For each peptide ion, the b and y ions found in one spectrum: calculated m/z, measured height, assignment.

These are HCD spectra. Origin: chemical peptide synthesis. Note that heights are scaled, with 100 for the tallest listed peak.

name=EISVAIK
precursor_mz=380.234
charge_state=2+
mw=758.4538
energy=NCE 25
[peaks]
147.113 / 24 "y1"
243.134 / 3 "b2"
259.171 / 7 "y5^2+"
260.197 / 16 "y2"
315.713 / 2 "y6^2+"
331.234 / 72 "y3"
430.302 / 16 "y4"
517.334 / 100 "y5"
630.419 / 3 "y6"
$$$$

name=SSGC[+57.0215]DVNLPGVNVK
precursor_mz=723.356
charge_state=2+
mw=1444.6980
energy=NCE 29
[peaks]
147.113 / 4 "y1"
175.071 / 4 "b2"
246.181 / 3 "y2"
360.224 / 13 "y3"
392.123 / 3 "b4"
459.293 / 1 "y4"
507.150 / 8 "b5"
516.314 / 5 "y5"
606.219 / 5 "b6"
613.367 / 100 "y6"
720.262 / 4 "b7"
726.451 / 16 "y7"
833.346 / 11 "b8"
840.494 / 35 "y8"
939.562 / 11 "y9"
1054.589 / 15 "y10"
1214.620 / 2 "y11"
1271.641 / 3 "y12"
$$$$

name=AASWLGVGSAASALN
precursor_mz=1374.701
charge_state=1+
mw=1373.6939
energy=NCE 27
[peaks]
246.145 / 14 "y2"
404.214 / 18 "y4"
416.193 / 11 "b4"
475.251 / 17 "y5"
529.277 / 40 "b5"
546.288 / 9 "y6"
586.298 / 49 "b6"
633.320 / 15 "y7"
685.367 / 100 "b7"
690.342 / 69 "y8"
742.388 / 43 "b8"
789.410 / 22 "y9"
829.420 / 62 "b9"
846.432 / 93 "y10"
900.457 / 54 "b10"
959.516 / 36 "y11"
971.495 / 62 "b11"
1058.526 / 38 "b12"
1129.564 / 43 "b13"
1145.595 / 16 "y12"
1242.648 / 26 "b14"
$$$$

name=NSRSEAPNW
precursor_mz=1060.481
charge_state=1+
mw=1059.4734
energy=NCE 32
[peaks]
319.140 / 14 "y2"
358.183 / 26 "b3"
416.193 / 100 "y3"
445.215 / 8 "b4"
487.230 / 14 "y4"
574.258 / 67 "b5"
645.295 / 34 "b6"
856.391 / 30 "b8"
859.406 / 8 "y7"
946.438 / 9 "y8"
$$$$

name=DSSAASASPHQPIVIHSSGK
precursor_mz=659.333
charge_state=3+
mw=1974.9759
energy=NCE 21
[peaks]
203.066 / 14 "b2"
290.098 / 7 "b3"
361.135 / 15 "b4"
378.198 / 1 "y4"
432.173 / 22 "b5"
469.277 / 3 "y9^2+"
515.257 / 2 "y5"
519.205 / 7 "b6"
520.226 / 2 "b11^2+"
590.242 / 4 "b7"
601.836 / 7 "y11^2+"
625.294 / 1 "b13^2+"
628.341 / 3 "y6"
650.362 / 23 "y12^2+"
677.274 / 3 "b8"
693.878 / 30 "y13^2+"
727.410 / 4 "y7"
729.397 / 35 "y14^2+"
772.913 / 99 "y15^2+"
808.431 / 100 "y16^2+"
843.950 / 39 "y17^2+"
887.466 / 36 "y18^2+"
937.547 / 6 "y9"
$$$$

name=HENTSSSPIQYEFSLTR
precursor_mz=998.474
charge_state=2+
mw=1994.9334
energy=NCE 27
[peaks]
175.119 / 20 "y1"
267.109 / 100 "b2"
381.152 / 10 "b3"
482.199 / 10 "b4"
569.231 / 20 "b5"
623.351 / 20 "y5"
656.263 / 10 "b6"
743.295 / 30 "b7"
915.457 / 30 "y7"
1253.652 / 70 "y10"
1340.684 / 40 "y11"
1373.597 / 20 "b12"
1427.717 / 40 "y12"
1514.749 / 40 "y13"
1615.796 / 20 "y14"
1729.839 / 50 "y15"
$$$$

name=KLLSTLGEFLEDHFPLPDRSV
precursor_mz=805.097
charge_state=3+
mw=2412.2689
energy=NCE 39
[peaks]
118.086 / 2 "y1"
205.118 / 3 "y2"
242.186 / 8 "b2"
355.270 / 6 "b3"
361.219 / 23 "y3"
442.302 / 3 "b4"
476.246 / 2 "y4"
534.285 / 2 "y9^2+"
543.350 / 2 "b5"
573.299 / 31 "y5"
656.434 / 3 "b6"
686.383 / 7 "y6"
712.862 / 1 "y12^2+"
742.393 / 2 "b13^2+"
783.436 / 100 "y7"
786.396 / 2 "y13^2+"
842.498 / 5 "b8"
879.428 / 2 "y15^2+"
930.504 / 22 "y8"
989.567 / 3 "b9"
1067.563 / 14 "y9"
1102.651 / 2 "b10"
1182.590 / 5 "y10"
1311.633 / 3 "y11"
1346.720 / 4 "b12"
1424.717 / 1 "y12"
$$$$

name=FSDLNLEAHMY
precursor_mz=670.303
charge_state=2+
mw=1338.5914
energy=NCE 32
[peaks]
182.081 / 27 "y1"
235.108 / 36 "b2"
313.122 / 12 "y2"
350.135 / 100 "b3"
450.181 / 98 "y3"
463.219 / 7 "b4"
521.218 / 51 "y4"
577.262 / 7 "b5"
650.260 / 47 "y5"
690.346 / 5 "b6"
763.344 / 38 "y6"
877.387 / 60 "y7"
990.471 / 22 "y8"
1027.484 / 5 "b9"
1105.498 / 34 "y9"
1192.530 / 31 "y10"
$$$$

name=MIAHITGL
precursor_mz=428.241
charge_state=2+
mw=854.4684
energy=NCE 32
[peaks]
132.102 / 100 "y1"
189.123 / 58 "y2"
245.132 / 17 "b2"
290.171 / 18 "y3"
316.169 / 7 "b3"
334.183 / 8 "b6^2+"
403.255 / 9 "y4"
453.228 / 75 "b4"
540.314 / 25 "y5"
566.312 / 16 "b5"
611.351 / 42 "y6"
667.360 / 5 "b6"
$$$$

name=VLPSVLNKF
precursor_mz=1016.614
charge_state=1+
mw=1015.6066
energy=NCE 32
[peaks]
213.160 / 18 "b2"
294.181 / 24 "y2"
397.245 / 58 "b4"
408.224 / 35 "y3"
496.313 / 22 "b5"
521.308 / 28 "y4"
609.397 / 11 "b6"
620.377 / 11 "y5"
707.409 / 4 "y6"
723.440 / 5 "b7"
804.461 / 100 "y7"
917.545 / 9 "y8"
$$$$

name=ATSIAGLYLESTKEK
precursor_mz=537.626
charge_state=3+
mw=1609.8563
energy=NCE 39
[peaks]
147.113 / 16 "y1"
173.092 / 61 "b2"
260.124 / 4 "b3"
276.155 / 23 "y2"
296.669 / 2 "y5^2+"
373.208 / 4 "b4"
404.250 / 39 "y3"
417.732 / 5 "y7^2+"
499.264 / 18 "y8^2+"
505.298 / 34 "y4"
555.806 / 4 "y9^2+"
584.316 / 12 "y10^2+"
592.330 / 93 "y5"
619.835 / 14 "y11^2+"
721.373 / 100 "y6"
834.457 / 89 "y7"
997.520 / 71 "y8"
1110.604 / 9 "y9"
1167.626 / 21 "y10"
1238.663 / 27 "y11"
$$$$

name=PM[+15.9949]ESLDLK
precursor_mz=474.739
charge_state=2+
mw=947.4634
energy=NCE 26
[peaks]
147.113 / 24 "y1"
245.095 / 23 "b2"
260.197 / 100 "y2"
374.138 / 11 "b3"
375.224 / 3 "y3"
426.213 / 2 "y7^2+"
461.170 / 6 "b4"
488.308 / 2 "y4"
574.254 / 3 "b5"
575.340 / 6 "y5"
689.281 / 63 "b6"
704.383 / 22 "y6"
802.365 / 2 "b7"
851.418 / 17 "y7"
$$$$

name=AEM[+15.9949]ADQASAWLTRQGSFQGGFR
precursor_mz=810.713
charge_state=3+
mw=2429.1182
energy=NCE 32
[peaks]
175.119 / 25 "y1"
201.087 / 38 "b2"
322.187 / 5 "y2"
348.122 / 26 "b3"
436.230 / 7 "y4"
570.289 / 9 "y10^2+"
620.813 / 13 "y11^2+"
677.355 / 23 "y12^2+"
770.394 / 25 "y13^2+"
805.913 / 23 "y14^2+"
849.429 / 85 "y15^2+"
855.411 / 12 "y8"
884.948 / 84 "y16^2+"
948.977 / 100 "y17^2+"
983.469 / 16 "y9"
1006.490 / 82 "y18^2+"
1042.009 / 94 "y19^2+"
1115.526 / 13 "y20^2+"
$$$$